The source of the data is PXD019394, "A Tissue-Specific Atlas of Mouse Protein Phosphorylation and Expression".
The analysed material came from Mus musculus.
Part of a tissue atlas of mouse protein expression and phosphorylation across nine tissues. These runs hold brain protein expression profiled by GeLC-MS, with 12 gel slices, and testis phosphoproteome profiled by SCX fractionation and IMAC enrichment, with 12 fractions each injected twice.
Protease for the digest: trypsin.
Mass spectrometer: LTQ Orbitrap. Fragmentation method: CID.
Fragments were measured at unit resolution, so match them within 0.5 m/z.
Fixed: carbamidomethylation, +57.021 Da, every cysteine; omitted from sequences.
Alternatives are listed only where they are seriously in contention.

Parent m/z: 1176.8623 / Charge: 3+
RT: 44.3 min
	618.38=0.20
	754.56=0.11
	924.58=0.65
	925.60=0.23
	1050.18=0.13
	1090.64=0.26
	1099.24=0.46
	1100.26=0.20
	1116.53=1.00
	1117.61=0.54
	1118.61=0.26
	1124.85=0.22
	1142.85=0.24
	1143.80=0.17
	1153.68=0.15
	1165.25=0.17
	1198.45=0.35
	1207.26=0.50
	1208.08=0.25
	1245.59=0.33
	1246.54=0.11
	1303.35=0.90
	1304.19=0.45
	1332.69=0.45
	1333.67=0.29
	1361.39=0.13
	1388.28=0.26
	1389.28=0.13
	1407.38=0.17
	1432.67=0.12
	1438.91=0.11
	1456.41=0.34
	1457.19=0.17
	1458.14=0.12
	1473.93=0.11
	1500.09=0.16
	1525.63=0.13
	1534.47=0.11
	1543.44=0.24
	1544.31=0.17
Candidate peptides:
* SAGRPDAVGLPCPGGSEDTASDVSEPSGSAVSSPGDR: 60%
Precursor neutral mass: 3527.565 Da
Annotation: 1116.53 y12, 1303.35 y27²⁺, 924.58 b10, 1117.61 y12+i, 1207.26 b25²⁺, 1099.24 b23²⁺, 1332.69 y14, 1456.41 b31²⁺, 1245.59 y13, 1333.67 y14+i, 1388.28 y29²⁺, 1142.85 b24²⁺, 1543.44 b33²⁺, 925.60 b10+i, 618.38 y6, 1500.09 b32²⁺, 1153.68 a12, 1534.47 b33-H2O²⁺, 1246.54 y13+i, 754.56 b8